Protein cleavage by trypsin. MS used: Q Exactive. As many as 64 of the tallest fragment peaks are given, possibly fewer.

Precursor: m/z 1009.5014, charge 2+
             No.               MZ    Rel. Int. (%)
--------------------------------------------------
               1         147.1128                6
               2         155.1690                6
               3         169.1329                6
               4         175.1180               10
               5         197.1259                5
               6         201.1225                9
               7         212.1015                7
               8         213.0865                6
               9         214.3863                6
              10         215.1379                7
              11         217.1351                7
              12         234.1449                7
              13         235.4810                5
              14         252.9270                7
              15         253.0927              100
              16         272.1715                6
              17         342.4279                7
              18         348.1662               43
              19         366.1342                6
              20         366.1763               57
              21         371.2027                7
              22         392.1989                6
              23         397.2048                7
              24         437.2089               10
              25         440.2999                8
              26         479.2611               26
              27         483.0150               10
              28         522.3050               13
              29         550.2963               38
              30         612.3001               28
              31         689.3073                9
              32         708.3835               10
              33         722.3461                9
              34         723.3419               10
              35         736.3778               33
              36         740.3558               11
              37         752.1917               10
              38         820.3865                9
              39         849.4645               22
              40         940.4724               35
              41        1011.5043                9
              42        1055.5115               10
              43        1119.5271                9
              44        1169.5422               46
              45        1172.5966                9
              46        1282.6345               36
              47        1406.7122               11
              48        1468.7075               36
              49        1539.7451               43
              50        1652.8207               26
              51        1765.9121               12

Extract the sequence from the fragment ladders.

The precursor, m/z 1009.5014 with charge state 2+, has neutral mass 2016.988 Da.

Start at 19.018 (water plus a proton) and follow the y series from the C-terminus:
y1 147.1128: +128.0950 = K
y2 234.1449: +87.0321 = S
y3 397.2048: +163.0599 = Y
y5 612.3001: +215.0953 = a mass that would fit N + T, or Q + S
y6 740.3558: +128.0557 = Q
y8 940.4724: +200.1166 = a mass that would fit L/I + S, or T + V
y9 1055.5115: +115.0391 = D
y10 1169.5422: +114.0307 = N
y11 1282.6345: +113.0923 = L/I
y12 1468.7075: +186.0730 = W
y13 1539.7451: +71.0376 = A
y14 1652.8207: +113.0756 = L/I
y15 1765.9121: +113.0914 = L/I
From the end of the y ladder to the whole peptide (MH+): 252.08 = a mass that would fit D + H

Take a proton (1.007) as the start and read the b series from the N-terminus:
b2 253.0927: +252.0854 = a mass that would fit D + H
b3 366.1763: +113.0836 = L/I
b4 479.2611: +113.0848 = L/I
b5 550.2963: +71.0352 = A
b6 736.3778: +186.0815 = W
b7 849.4645: +113.0867 = L/I
b? 1406.7122: +557.2477 = an unassigned stretch

Putting the steps together: (252.0854 Da)LLAWLND(200.1166 Da)Q(215.0953 Da)YSK. This is not a full sequence. Leu and Ile weigh the same, so both are written L.

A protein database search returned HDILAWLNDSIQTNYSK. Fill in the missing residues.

Gap 252.0854 -> HD (252.086)
Gap 200.1166 -> SI (200.116)
Gap 215.0953 -> TN (215.091)
Peptide mass: 2016.991 Da (calculated).

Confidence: 0.99
Fragment matches: 253.0927 (b2), 366.1763 (b3), 1169.5422 (y10), 1539.7451 (y13), 348.1662 (b3-H2O), 550.2963 (b5), 1282.6345 (y11), 1468.7075 (y12), 940.4724 (y8), 736.3778 (b6), 612.3001 (y5), 1652.8207 (y14), 479.2611 (b4), 849.4645 (b7), 522.3050 (a5), 1765.9121 (y15), 740.3558 (y6), 1406.7122 (b12), 1055.5115 (y9), 708.3835 (a6), 201.1225 (int. SI), 722.3461 (y6-H2O), 397.2048 (y3), 234.1449 (y2), 147.1128 (y1)